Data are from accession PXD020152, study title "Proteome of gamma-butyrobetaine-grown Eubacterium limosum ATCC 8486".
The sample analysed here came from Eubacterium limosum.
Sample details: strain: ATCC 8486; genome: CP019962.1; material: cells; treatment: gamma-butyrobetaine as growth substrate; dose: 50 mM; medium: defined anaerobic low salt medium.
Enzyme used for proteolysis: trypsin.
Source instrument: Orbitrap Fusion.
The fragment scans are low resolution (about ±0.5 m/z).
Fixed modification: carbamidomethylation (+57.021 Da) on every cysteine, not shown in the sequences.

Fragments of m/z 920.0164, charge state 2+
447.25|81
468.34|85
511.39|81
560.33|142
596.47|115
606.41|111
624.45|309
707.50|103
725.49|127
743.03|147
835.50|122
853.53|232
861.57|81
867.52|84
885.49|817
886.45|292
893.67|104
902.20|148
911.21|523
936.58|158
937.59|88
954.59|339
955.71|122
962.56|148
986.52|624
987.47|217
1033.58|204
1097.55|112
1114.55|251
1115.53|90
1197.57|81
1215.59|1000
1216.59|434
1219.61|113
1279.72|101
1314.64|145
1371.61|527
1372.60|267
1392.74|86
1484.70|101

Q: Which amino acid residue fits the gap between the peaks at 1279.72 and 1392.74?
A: The separation is 113.02, consistent with leucine or isoleucine (L/I) at residue mass 113.08.

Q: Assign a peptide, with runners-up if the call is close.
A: ALGLLGVTQTPEVLDNAK
Chance of being right: 99%

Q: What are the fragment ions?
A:
- y4, 447.25
- b5, 468.34
- y5, 560.33
- a7, 596.47
- b7-18, 606.41
- b7, 624.45
- b8-18, 707.50
- b8, 725.49
- y14^2, 743.03
- b9-18, 835.50
- b9, 853.53
- y8-18, 867.52
- y8, 885.49
- y8 iso1, 886.45
- prec-18^2, 911.21
- b10-18, 936.58
- b10, 954.59
- b10 iso1, 955.71
- y9, 986.52
- y9 iso1, 987.47
- b11-18, 1033.58
- y10-17, 1097.55
- y10, 1114.55
- y10 iso1, 1115.53
- y11-18, 1197.57
- y11, 1215.59
- y11 iso1, 1216.59
- b13, 1279.72
- y12, 1314.64
- y13, 1371.61
- y13 iso1, 1372.60
- b14, 1392.74
- y14, 1484.70

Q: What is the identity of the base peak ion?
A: Peak m/z 1215.59 -> y11: the last 11 residues (TQTPEVLDNAK), charge 1+.

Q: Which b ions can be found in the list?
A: b5, b7, b8, b9, b10, b13 and b14.

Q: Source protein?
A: NAD(P)-binding protein (PTZ04_05920, A0ABT5UP82), residues 993 to 1010 (other genes whose proteins hold it: 2).

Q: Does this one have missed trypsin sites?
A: Count: 0.